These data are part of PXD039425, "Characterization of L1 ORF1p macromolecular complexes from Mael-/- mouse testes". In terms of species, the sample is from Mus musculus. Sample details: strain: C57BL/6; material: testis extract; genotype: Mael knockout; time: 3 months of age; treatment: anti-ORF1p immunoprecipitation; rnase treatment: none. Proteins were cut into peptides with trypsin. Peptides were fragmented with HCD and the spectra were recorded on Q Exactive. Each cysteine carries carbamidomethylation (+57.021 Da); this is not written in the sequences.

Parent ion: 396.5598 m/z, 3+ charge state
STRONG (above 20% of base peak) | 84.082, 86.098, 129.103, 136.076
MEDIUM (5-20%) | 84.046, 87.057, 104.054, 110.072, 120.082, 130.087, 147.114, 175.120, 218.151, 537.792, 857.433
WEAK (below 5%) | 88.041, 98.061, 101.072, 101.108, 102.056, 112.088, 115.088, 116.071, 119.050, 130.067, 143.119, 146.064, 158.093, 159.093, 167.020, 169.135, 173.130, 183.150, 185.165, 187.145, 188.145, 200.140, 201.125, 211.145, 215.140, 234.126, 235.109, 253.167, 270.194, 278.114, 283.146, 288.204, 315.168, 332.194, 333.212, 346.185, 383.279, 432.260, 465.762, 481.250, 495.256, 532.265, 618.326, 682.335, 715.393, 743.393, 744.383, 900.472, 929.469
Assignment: ILVGNKCDLR
P(correct): 75%
Precursor neutral mass: 1186.658 Da
Fragment annotation: 84.082 = immonium K-NH3 | 86.098 = immonium L/I | 87.057 = immonium N | 88.041 = immonium D | 101.108 = immonium K | 112.088 = immonium R-NH3 | 158.093 = y1-NH3 | 175.120 = y1 | 270.194 = y2-H2O | 288.204 = y2 | 346.185 = y5^2 | 481.250 = y8^2 | 537.792 = y9^2 | 900.472 = b8